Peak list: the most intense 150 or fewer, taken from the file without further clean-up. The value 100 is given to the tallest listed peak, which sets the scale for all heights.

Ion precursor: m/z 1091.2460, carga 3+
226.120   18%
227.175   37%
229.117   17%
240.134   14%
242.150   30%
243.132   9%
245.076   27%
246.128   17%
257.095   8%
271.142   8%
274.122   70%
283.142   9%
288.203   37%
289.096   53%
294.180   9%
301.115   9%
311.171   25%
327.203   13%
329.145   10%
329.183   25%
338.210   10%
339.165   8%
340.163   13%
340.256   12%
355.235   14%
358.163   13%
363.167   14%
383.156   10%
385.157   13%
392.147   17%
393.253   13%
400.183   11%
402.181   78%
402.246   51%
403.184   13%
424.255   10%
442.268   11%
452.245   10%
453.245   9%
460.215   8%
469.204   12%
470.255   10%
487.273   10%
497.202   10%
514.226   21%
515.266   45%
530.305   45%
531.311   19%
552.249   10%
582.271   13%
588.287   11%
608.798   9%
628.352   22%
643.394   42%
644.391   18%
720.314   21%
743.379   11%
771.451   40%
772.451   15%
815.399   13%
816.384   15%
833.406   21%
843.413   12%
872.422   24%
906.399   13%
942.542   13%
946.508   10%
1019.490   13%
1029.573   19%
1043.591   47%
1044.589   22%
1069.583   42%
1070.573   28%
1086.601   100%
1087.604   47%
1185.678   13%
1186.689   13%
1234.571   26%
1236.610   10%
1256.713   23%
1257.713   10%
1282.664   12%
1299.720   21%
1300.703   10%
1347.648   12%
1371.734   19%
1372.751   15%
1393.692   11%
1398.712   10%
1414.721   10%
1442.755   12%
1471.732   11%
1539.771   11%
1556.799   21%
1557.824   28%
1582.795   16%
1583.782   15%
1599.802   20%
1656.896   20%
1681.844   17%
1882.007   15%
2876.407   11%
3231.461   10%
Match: LC(cam)QLLDEFSQILIVNADNVGSK(carb)QLQNIR
Chance of being right: 90%
Monoisotopic mass: 3270.7031 Da; Precursor error: +4.0 ppm; Intensity explained: 66%; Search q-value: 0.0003; Order not shown by the fragments: L1-C2, S9-Q10, L12-V14, N15-A16, I27-R28
Peaks accounted for: internal-LL (227.175) | internal-LD (229.117) | internal-QL (242.150) | internal-DE (245.076) | a2 (246.128) | internal-NVG (271.142) | b2 (274.122) | y2 (288.203) | internal-C(cam)Q (289.096) | internal-NAD (301.115) | internal-SQI-H2O (311.171) | internal-IVN (327.203) | internal-DNV (329.145) | internal-SQI (329.183) | internal-QLL (355.235) | internal-LDE (358.163) | internal-FSQ (363.167) | b3-NH3 (385.157) | internal-DEF (392.147) | internal-VNAD (400.183) | b3 (402.181) | y3 (402.246) | b3 isotope (403.184) | internal-SQIL (442.268) | a4 (487.273) | b4 (515.266) | y4 (530.305) | y4 isotope (531.311) | b5 (628.352) | y5 (643.394) | b6 (743.379) | y6 (771.451) | y6 isotope (772.451) | b7 (872.422) | y7 (942.542) | b8 (1019.490) | y8 (1029.573) | y9-NH3 (1069.583) | y9 (1086.601) | y9 isotope (1087.604) | y10 (1185.678) | y10 isotope (1186.689) | b10 (1234.571) | y11-NH3 (1282.664) | y11 (1299.720) | b11 (1347.648) | b24++ (1371.734) | y12 (1414.721) | b12-H2O (1442.755) | b13-NH3 (1556.799) | y14-NH3 (1582.795) | y14 (1599.802) | y15-NH3 (1681.844)

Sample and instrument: Protease: trypsin. Fragmentation | HCD.